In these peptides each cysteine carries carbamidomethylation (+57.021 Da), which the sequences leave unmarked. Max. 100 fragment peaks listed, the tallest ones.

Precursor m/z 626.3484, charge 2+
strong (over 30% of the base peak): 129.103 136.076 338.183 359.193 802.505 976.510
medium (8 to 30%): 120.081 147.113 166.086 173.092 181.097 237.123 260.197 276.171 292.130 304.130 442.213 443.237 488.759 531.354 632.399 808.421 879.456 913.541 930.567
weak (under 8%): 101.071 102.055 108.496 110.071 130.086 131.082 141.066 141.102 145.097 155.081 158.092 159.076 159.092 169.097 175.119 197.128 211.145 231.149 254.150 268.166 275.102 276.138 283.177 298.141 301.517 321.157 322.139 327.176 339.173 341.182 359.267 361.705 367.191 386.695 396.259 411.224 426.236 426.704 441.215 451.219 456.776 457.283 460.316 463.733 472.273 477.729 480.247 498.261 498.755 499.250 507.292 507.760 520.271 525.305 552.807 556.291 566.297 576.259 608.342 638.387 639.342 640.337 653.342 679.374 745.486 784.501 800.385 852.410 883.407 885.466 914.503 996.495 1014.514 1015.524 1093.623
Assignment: GTYQGLTATVLK (99%)
Error: -3.8 ppm
Explained intensity: 42%
Backbone bonds with an ion: 10 of 11
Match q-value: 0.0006
What each peak is: y1 = 147.11, y2 = 260.20, y3 = 359.27, y4 = 460.32, y5 = 531.35, y6 = 632.40, y7 = 745.49, y8 = 802.51, y9 = 930.57, y10 = 1093.62, b2 = 159.08, b3 = 322.14, y1-H2O = 129.10, y1-NH3 = 130.09, y8-H2O = 784.50, y9-NH3 = 913.54, y9-H2O^2 = 456.78, b2-H2O = 141.07, b3-H2O = 304.13, a2 = 131.08, immonium Q = 101.07, immonium Y = 136.08

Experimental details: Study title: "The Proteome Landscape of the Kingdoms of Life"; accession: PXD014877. Recorded for this sample: organism: Gallus gallus; fraction: high-pH fraction 7. Proteolysis: trypsin. The mass spectrometer used was Q Exactive, with HCD as the fragmentation method.